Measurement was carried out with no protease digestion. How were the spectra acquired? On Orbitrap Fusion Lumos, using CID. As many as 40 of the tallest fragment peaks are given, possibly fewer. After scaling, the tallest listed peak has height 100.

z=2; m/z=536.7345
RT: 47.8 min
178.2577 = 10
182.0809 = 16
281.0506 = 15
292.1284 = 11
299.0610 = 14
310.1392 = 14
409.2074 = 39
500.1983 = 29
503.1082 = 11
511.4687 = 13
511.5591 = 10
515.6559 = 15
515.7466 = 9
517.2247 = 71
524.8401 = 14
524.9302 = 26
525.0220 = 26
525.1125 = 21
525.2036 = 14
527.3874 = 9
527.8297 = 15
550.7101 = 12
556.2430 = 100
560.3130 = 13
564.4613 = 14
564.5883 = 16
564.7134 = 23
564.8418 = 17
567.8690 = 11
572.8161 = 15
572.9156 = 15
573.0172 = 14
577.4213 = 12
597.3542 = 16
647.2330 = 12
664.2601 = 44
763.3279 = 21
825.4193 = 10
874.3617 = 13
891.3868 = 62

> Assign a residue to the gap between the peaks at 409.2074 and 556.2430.
Spacing 147.0356 -> methionine (M) with oxidation, residue mass 147.0354.

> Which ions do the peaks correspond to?
556.24 -> y4; 517.22 -> b5; 891.39 -> b8; 664.26 -> b6; 409.21 -> y3; 500.20 -> b5-NH3; 763.33 -> b7; 182.08 -> y1; 310.14 -> y2; 874.36 -> b8-NH3; 647.23 -> b6-NH3; 292.13 -> y2-H2O

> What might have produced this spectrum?
SSDNIM[Oxidation]VQY (almost certain, 99%)

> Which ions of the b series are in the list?
b5, b6, b7 and b8.

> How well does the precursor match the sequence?
Using the theoretical m/z of 536.7344, one obtains an error of +0.2 ppm.